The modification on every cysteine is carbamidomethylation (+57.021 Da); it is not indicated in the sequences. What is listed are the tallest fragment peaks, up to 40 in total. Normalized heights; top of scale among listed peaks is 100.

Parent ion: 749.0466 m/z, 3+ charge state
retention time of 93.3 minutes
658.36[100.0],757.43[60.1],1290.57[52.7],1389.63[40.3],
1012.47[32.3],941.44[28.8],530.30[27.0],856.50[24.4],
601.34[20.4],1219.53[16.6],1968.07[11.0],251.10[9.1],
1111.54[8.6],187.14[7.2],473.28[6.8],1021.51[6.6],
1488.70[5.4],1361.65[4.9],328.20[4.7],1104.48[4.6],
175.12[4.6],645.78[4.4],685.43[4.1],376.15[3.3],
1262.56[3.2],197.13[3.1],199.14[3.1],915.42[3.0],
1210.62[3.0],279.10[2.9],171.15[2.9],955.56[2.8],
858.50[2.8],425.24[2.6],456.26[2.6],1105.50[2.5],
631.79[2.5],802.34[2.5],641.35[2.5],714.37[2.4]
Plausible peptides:
* DYPVIDHTYDAVVVGAGGAGLR (prob. 0.99)
Elemental formula: C100H153N27O32; Precursor error: +0.2 ppm; Matched intensity: 81%; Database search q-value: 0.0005
Peaks accounted for: {"175.12": "y1", "473.28": "y5", "530.30": "y6", "601.34": "y7", "658.36": "y8", "757.43": "y9", "856.50": "y10", "955.56": "y11", "279.10": "b2", "376.15": "b3", "941.44": "b8", "1219.53": "b10", "1290.57": "b11", "645.78": "b11(2+)", "1389.63": "b12", "1488.70": "b13", "328.20": "y3-NH3", "456.26": "y5-NH3", "251.10": "a2", "1262.56": "a11", "171.15": "internal VV-CO", "197.13": "internal PV", "199.14": "internal VV", "425.24": "internal PVID"}

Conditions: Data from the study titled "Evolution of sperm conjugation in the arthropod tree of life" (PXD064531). Cleavage enzyme: trypsin. Recorded on Orbitrap Fusion Lumos.